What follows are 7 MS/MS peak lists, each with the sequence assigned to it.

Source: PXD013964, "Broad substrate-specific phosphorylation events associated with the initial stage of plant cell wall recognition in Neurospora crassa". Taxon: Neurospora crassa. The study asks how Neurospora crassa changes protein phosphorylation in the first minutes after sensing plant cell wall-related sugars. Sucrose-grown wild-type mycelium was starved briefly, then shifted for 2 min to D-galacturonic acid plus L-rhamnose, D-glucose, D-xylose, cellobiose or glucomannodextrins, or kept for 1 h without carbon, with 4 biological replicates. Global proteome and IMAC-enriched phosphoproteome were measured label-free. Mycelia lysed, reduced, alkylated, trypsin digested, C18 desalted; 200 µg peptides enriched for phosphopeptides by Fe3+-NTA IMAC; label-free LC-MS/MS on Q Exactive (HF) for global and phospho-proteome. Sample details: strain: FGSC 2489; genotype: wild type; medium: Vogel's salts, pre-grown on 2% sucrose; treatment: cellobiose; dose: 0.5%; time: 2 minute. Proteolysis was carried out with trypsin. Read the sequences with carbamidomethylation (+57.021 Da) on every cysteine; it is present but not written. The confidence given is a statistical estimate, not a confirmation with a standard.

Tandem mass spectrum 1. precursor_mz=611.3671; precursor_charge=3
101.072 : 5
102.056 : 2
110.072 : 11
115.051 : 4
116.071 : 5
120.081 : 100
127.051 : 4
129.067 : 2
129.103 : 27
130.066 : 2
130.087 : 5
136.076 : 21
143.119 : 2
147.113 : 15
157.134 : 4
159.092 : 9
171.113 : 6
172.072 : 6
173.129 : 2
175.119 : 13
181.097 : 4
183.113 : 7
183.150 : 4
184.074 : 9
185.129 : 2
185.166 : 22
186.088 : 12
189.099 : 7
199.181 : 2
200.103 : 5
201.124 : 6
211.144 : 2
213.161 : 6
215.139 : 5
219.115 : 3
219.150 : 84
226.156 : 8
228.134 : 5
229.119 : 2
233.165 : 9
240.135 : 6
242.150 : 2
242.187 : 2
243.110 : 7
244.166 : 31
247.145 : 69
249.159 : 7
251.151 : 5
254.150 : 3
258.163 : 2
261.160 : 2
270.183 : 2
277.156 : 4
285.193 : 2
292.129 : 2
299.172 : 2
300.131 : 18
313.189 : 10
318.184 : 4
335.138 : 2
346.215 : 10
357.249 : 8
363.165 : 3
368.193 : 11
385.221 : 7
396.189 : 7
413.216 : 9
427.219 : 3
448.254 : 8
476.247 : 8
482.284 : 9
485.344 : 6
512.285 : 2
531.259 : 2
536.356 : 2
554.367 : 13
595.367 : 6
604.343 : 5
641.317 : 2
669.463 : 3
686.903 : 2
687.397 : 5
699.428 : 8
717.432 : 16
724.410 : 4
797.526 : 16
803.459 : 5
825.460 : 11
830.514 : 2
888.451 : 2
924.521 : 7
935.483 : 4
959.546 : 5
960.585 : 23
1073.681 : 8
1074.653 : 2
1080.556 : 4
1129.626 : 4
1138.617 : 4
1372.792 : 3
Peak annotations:
147.113  y1 +K
244.166  y2 +P
357.249  y3 +L
485.344  y4 +K
669.463  y6 +AL
797.526  y8 +GA
960.585  y9 +Y
1073.681  y10 +I
1372.792  y14
686.903  y14++
247.145  b2 +VF
346.215  b3 +V
129.103  y1-H2O
130.087  y1-NH3
226.156  y2-H2O
219.150  a2
115.051  internal GG
129.067  internal GA
143.119  internal IG-CO
157.134  internal AL-CO
171.113  internal IG
172.072  internal GGG
183.150  internal LP-CO
185.129  internal AL
185.166  internal VI-CO
186.088  internal GQ
200.103  internal GAA
211.144  internal LP
213.161  internal VI
228.134  internal IGG
242.150  internal QI
242.187  internal LK
243.110  internal GGQ
249.159  internal IY-CO
270.183  internal VIG
277.156  internal IY
292.129  internal YGA
299.172  internal GQI
300.131  internal GGGQ
313.189  internal GAAL
363.165  internal YGAA
101.072  imm(Q)
120.081  imm(F)
136.076  imm(Y)
Ranked matches:
1) VFVIGGGQIYGAALKLPK isolated at M+1 - almost certain, 99%
Molecular formula: C88H143N21O21; Species: Neurospora crassa; Neutral mass: 1831.079 Da (M+1 peak)

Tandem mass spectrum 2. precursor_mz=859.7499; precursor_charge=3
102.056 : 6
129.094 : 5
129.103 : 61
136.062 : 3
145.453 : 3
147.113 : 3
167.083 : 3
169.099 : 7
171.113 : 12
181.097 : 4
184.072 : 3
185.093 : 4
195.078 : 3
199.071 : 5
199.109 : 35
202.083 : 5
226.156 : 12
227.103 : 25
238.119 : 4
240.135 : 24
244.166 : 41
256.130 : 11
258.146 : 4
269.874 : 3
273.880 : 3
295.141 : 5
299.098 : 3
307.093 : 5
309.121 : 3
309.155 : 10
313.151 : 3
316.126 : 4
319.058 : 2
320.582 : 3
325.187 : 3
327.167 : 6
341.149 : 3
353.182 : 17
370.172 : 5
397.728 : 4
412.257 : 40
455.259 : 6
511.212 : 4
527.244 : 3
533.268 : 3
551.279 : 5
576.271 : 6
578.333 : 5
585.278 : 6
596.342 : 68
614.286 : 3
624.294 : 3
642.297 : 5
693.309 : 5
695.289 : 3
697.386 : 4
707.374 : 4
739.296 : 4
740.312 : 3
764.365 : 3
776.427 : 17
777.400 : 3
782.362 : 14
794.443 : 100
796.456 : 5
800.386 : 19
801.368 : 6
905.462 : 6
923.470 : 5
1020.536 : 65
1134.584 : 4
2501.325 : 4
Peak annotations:
147.113  y1 +K
244.166  y2 +P
412.257  y4 +PA
596.342  y6 +PS
697.386  y7 +T
794.443  y8 +P
397.728  y8++
1020.536  y10 +PE
1134.584  y11 +N
800.386  b8
585.278  b12++
129.103  y1-H2O
226.156  y2-H2O
578.333  y6-H2O
776.427  y8-H2O
199.071  b2-H2O
624.294  b6-H2O
782.362  b8-H2O
576.271  b12-H2O++
102.056  a1
167.083  internal PS-H2O
169.099  internal PA
171.113  internal PT-CO
181.097  internal PT-H2O
184.072  internal SN-H2O
185.093  internal PS
199.109  internal PT
202.083  internal SN
227.103  internal PE
238.119  internal PAS-H2O
240.135  internal EK-H2O
256.130  internal PAS
258.146  internal EK
295.141  internal PTN-H2O
313.151  internal PTN
316.126  internal SNN
327.167  internal PASA
341.149  internal NPE
353.182  internal PSPA
370.172  internal PTNG
Ranked matches:
1) ESEKPASAPTNGASNNPEPTPSPAPK isolated at M+2 - highly likely, 85%
Molecular formula: C108H171N31O42; Species: Neurospora crassa; Neutral mass: 2576.228 Da (M+2 peak)

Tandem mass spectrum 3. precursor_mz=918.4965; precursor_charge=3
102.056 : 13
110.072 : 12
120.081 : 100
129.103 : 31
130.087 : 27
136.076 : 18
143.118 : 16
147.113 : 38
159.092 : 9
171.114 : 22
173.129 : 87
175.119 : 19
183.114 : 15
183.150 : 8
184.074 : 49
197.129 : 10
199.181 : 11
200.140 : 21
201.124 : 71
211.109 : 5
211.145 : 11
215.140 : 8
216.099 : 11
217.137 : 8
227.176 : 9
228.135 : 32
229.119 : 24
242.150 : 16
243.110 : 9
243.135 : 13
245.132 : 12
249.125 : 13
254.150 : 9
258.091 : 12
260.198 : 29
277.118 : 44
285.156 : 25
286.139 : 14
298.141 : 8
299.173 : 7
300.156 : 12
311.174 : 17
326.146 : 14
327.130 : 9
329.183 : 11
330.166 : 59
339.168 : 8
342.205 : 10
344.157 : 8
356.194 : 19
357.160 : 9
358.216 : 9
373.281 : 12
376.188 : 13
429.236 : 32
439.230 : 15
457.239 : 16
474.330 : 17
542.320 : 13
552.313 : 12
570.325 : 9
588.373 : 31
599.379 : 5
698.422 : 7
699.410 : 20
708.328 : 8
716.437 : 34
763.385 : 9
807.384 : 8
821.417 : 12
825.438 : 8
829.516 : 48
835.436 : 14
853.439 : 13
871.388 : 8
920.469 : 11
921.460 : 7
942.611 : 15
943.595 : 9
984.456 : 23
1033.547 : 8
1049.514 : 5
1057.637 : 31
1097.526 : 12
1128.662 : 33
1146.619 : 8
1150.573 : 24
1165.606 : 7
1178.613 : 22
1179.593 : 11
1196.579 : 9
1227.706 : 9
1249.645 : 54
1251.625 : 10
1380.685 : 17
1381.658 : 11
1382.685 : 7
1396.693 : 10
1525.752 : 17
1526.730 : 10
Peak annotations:
147.113  y1 +K
260.198  y2 +L
373.281  y3 +I
474.330  y4 +T
588.373  y5 +N
716.437  y6 +Q
829.516  y7 +I
942.611  y8 +L
1057.637  y9 +D
1128.662  y10 +A
201.124  b2 +SL
330.166  b3 +E
429.236  b4 +V
542.320  b5 +I
853.439  b8 +SSH
1150.573  b11 +PEA
1249.645  b12 +V
1525.752  b14 +FE
763.385  b14++
129.103  y1-H2O
130.087  y1-NH3
698.422  y6-H2O
699.410  y6-NH3
183.114  b2-H2O
835.436  b8-H2O
173.129  a2
143.118  internal AV-CO
171.114  internal AV
197.129  internal TI-H2O
199.181  internal LI-CO
211.109  internal EV-H2O
215.140  internal TI
216.099  internal NT
227.176  internal LI
229.119  internal EV
242.150  internal IQ
243.110  internal QN
243.135  internal LE
249.125  internal FE-CO
277.118  internal FE
286.139  internal VAD
298.141  internal PEA
300.156  internal EAV
311.174  internal NTI-H2O
326.146  internal QNT-H2O
329.183  internal NTI
342.205  internal LEV
344.157  internal QNT
356.194  internal IQN
376.188  internal VFE
457.239  internal IQNT
102.056  imm(E)
110.072  imm(H)
120.081  imm(F)
Ranked matches:
1) SLEVISSHPEAVFEVADLIQNTILK isolated at M+1 - almost certain, 99%
Molecular formula: C124H202N30O40; Species: Neurospora crassa; Neutral mass: 2752.468 Da (M+1 peak)

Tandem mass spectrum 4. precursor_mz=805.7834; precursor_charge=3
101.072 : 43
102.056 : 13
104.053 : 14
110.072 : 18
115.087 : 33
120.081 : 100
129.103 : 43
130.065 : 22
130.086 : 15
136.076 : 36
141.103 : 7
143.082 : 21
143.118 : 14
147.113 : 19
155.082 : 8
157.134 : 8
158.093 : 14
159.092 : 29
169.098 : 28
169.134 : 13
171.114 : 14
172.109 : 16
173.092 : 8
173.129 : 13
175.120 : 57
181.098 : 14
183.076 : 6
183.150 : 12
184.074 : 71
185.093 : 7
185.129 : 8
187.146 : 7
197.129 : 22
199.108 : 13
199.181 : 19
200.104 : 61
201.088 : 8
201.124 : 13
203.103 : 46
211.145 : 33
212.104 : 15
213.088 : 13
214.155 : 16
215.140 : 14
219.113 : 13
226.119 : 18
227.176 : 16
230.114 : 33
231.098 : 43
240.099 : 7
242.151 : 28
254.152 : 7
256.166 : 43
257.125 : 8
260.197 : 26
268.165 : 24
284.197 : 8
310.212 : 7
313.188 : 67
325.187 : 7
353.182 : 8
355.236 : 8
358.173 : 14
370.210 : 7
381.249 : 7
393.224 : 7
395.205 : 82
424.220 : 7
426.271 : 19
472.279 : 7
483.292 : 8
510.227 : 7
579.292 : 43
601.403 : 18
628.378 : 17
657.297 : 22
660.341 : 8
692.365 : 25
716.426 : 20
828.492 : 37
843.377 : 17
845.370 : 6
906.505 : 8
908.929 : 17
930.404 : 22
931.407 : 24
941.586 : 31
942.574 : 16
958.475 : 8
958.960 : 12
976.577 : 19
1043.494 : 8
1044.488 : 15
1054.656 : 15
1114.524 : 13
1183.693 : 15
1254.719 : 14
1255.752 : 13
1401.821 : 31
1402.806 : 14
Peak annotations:
147.113  y1 +K
260.197  y2 +L
472.279  y4 +PD
628.378  y5 +R
828.492  y7 +SI
941.586  y8 +L
1054.656  y9 +I
1183.693  y10 +E
1254.719  y11 +A
1401.821  y12 +F
231.098  b2 +TE
129.103  y1-H2O
130.086  y1-NH3
213.088  b2-H2O
203.103  a2
313.188  internal QLA
358.173  internal TQQ
370.210  internal QQL
426.271  internal LAQI
101.072  imm(Q)
102.056  imm(E)
120.081  imm(F)
Ranked matches:
1) TETQQLAQIFAEILSIRPDLK isolated at M+1 - highly likely, 95%
Molecular formula: C108H180N28O34; Species: Neurospora crassa; Neutral mass: 2414.328 Da (M+1 peak)

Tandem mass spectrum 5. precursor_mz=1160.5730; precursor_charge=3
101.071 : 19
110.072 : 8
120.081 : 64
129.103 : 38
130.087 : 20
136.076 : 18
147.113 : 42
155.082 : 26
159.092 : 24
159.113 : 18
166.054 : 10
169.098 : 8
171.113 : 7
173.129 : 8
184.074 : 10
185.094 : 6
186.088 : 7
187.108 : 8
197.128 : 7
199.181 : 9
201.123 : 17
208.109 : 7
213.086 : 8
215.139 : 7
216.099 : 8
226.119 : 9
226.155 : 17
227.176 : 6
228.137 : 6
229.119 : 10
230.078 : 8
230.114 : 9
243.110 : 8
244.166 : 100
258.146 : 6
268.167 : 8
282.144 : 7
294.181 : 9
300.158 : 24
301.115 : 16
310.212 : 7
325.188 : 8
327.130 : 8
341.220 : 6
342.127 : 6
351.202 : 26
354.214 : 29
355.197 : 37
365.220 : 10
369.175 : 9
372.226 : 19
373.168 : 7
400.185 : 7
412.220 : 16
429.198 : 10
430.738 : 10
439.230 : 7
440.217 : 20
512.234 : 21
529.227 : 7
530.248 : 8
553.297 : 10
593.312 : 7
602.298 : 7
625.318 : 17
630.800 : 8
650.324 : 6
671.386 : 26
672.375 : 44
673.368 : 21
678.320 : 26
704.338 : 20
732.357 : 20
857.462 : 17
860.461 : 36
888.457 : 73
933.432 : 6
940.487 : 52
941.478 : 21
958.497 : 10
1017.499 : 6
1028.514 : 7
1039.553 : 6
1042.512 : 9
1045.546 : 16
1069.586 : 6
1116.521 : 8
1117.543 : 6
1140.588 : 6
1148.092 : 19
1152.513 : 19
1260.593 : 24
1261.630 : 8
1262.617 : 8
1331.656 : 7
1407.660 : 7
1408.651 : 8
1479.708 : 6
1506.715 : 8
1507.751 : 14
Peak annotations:
147.113  y1 +K
244.166  y2 +P
372.226  y3 +Q
671.386  y5 +WL
857.462  y6 +W
958.497  y7 +T
1045.546  y8 +S
1331.656  y11 +ASQ
187.108  b2 +SV
672.375  b6
1116.521  b10
602.298  b11++ +S
1260.593  b12 +G
630.800  b12++
1407.660  b13 +F
704.338  b13++
1506.715  b14 +V
129.103  y1-H2O
130.087  y1-NH3
226.155  y2-H2O
354.214  y3-H2O
355.197  y3-NH3
940.487  y7-H2O
941.478  y7-NH3
1028.514  y8-NH3
169.098  b2-H2O
159.113  a2
171.113  internal VA
185.094  internal PS
186.088  internal AN
197.128  internal LT-H2O
201.123  internal DL-CO
215.139  internal LT
216.099  internal SQ
226.119  internal QP
229.119  internal DL
230.078  internal ND
300.158  internal DLA
301.115  internal AND
373.168  internal WW
400.185  internal VAND
101.071  imm(Q)
120.081  imm(F)
159.092  imm(W)
Ranked matches:
1) SVDLTRPSMESGFVANDIDLASQSTWWLQPK isolated at M+1 - highly likely, 85%
2) SVDLTRPSMESGFVAN[Deamidated]DIDLASQSTWWLQPK - less likely, 5%
Molecular formula: C154H236N40O50S; Species: Neurospora crassa; Neutral mass: 3478.697 Da (M+1 peak)

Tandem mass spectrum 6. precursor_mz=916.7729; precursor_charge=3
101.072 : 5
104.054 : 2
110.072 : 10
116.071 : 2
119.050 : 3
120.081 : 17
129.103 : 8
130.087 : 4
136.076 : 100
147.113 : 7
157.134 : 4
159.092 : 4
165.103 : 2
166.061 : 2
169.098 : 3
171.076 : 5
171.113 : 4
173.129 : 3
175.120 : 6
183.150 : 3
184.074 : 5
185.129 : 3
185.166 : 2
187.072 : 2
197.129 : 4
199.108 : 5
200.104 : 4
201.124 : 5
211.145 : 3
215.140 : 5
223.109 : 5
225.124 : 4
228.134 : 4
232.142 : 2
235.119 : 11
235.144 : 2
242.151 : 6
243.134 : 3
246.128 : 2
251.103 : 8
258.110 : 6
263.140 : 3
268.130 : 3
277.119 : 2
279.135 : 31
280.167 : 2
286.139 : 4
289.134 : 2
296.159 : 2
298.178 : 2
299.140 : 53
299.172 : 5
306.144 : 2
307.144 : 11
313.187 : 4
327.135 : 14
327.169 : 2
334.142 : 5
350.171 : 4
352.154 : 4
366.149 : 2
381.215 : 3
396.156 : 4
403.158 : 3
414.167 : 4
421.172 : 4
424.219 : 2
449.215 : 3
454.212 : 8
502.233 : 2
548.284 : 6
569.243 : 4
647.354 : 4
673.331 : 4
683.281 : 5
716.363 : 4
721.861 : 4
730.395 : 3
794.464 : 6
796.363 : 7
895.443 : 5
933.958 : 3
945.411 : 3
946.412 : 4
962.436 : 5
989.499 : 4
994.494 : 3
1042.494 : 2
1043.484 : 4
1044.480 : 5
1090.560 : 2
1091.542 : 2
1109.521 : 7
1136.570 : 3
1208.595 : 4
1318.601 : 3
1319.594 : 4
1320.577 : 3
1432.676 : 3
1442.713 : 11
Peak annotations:
147.113  y1 +K
307.144  y2 +C
454.212  y3 +F
569.243  y4 +D
683.281  y5 +N
796.363  y6 +L
895.443  y7 +V
994.494  y8 +V
1109.521  y9 +D
1208.595  y10 +V
673.331  y11++ +H
1442.713  y12 +P
721.861  y12++
327.135  b2 +YY
414.167  b3 +S
129.103  y1-H2O
130.087  y1-NH3
289.134  y2-H2O
933.958  y16-NH3++
396.156  b3-H2O
299.140  a2
157.134  internal AL-CO
185.129  internal AL
200.104  internal QA
215.140  internal LE-CO
223.109  internal YS-CO
225.124  internal LE-H2O
228.134  internal VQ
235.119  internal PH
235.144  internal YV-CO
243.134  internal LE
251.103  internal YS
263.140  internal YV
299.172  internal VQA
313.187  internal QAL
350.171  internal SYV
449.215  internal PHVD
548.284  internal PHVDV
647.354  internal PHVDVV
101.072  imm(Q)
110.072  imm(H)
120.081  imm(F)
136.076  imm(Y)
Ranked matches:
1) YYSTSYVQALEPHVDVVLNDFCK isolated at M+1 - highly likely, 95%
Molecular formula: C125H183N29O39S; Species: Neurospora crassa; Neutral mass: 2747.297 Da (M+1 peak)

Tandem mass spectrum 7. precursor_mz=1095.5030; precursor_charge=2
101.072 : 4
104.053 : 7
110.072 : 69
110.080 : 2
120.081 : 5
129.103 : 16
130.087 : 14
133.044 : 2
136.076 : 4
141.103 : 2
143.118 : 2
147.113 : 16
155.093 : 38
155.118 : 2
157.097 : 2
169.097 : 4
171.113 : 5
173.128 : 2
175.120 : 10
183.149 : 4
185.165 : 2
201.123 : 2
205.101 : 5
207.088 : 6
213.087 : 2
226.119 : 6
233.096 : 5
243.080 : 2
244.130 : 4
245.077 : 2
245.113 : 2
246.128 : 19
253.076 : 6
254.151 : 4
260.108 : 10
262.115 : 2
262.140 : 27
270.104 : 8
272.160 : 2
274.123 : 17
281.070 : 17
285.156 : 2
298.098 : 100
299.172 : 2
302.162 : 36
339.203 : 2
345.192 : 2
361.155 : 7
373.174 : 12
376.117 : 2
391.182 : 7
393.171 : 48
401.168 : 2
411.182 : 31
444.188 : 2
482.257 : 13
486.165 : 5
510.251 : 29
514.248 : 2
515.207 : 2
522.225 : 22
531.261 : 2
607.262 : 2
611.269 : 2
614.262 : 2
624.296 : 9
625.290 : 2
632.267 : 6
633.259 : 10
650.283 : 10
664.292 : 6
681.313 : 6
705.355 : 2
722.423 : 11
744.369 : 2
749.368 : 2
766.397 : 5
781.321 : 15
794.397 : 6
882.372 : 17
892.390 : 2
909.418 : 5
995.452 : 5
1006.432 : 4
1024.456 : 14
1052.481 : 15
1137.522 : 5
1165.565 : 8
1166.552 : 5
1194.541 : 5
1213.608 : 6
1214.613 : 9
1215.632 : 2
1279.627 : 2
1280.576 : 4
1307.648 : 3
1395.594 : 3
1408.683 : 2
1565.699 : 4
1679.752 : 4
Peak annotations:
147.113  y1 +K
262.140  y2 +D
391.182  y3 +E
522.225  y4 +M
650.283  y5 +Q
781.321  y6 +M
882.372  y7 +T
995.452  y8 +L
1052.481  y9 +G
1165.565  y10 +I
1280.576  y11 +D
1395.594  y12 +D
1565.699  y14 +GL
1679.752  y15 +N
298.098  b2 +HC
411.182  b3 +L
510.251  b4 +V
624.296  b5 +N
681.313  b6 +G
794.397  b7 +L
909.418  b8 +D
1024.456  b9 +D
1137.522  b10 +I
1194.541  b11 +G
1307.648  b12 +L
1408.683  b13 +T
129.103  y1-H2O
130.087  y1-NH3
244.130  y2-H2O
245.113  y2-NH3
373.174  y3-H2O
632.267  y5-H2O
633.259  y5-NH3
393.171  b3-H2O
607.262  b5-NH3
664.292  b6-NH3
892.390  b8-NH3
1006.432  b9-H2O
270.104  a2
482.257  a4
143.118  internal GL-CO
171.113  internal GL
205.101  internal TM-CO
233.096  internal TM
245.077  internal ED
246.128  internal CL-CO
254.151  internal GLT-H2O
260.108  internal MQ
272.160  internal GLT
274.123  internal CL
285.156  internal NGL
361.155  internal TMQ
376.117  internal MED
401.168  internal GLDD
101.072  imm(Q)
104.053  imm(M)
110.072  imm(H)
133.044  imm(C(cam))
Ranked matches:
1) HCLVNGLDDIGLTMQMEDK isolated at M+1 - almost certain, 99%
Molecular formula: C90H149N25O32S3; Species: Neurospora crassa; Neutral mass: 2188.991 Da (M+1 peak)